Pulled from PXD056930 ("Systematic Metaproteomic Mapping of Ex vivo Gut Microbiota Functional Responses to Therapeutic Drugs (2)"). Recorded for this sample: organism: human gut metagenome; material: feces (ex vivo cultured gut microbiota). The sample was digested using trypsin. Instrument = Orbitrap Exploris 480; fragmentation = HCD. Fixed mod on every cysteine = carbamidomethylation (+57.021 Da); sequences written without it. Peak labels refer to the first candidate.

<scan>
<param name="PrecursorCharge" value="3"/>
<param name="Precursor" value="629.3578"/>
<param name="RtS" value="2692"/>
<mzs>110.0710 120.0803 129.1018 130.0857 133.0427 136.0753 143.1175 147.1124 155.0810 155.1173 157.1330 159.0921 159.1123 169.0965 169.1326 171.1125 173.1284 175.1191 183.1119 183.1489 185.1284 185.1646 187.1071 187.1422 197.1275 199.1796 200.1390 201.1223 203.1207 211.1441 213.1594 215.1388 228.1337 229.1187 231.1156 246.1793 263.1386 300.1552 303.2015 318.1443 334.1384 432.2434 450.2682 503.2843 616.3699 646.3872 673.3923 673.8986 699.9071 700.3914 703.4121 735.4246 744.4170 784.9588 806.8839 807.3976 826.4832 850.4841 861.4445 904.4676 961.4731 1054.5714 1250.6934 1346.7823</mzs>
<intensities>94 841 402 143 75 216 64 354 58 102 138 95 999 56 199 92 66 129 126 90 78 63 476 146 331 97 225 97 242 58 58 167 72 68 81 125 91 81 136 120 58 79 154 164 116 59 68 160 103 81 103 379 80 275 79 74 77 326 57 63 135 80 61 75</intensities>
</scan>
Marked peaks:
immonium F: 120.0803
y(1)-H2O: 129.1018
y(1)-NH3: 130.0857
int(VA-CO): 143.1175
y(1): 147.1124
int(GP): 155.0810
int(AL-CO): 157.1330
a(2): 159.1123
b(2)-H2O: 169.0965
int(PV-CO): 169.1326
int(VA): 171.1125
int(SL-CO): 173.1284
int(SL-H2O): 183.1119
int(AL): 185.1284
b(2): 187.1071
int(PV): 197.1275
int(SL): 201.1223
int(VM-CO): 203.1207
int(VM): 231.1156
y(2): 246.1793
y(3): 303.2015
b(3): 318.1443
y(4): 450.2682
y(6): 646.3872
y(13)++: 699.9071
y(7): 703.4121
y(14)++: 735.4246
y(15)++: 784.9588
y(16)++: 850.4841
Peptide: SVMVALREPSLGPVFGVK (0.99)
Modifications: none; Precursor error: +1.1 ppm; Bonds covered: 10 of 17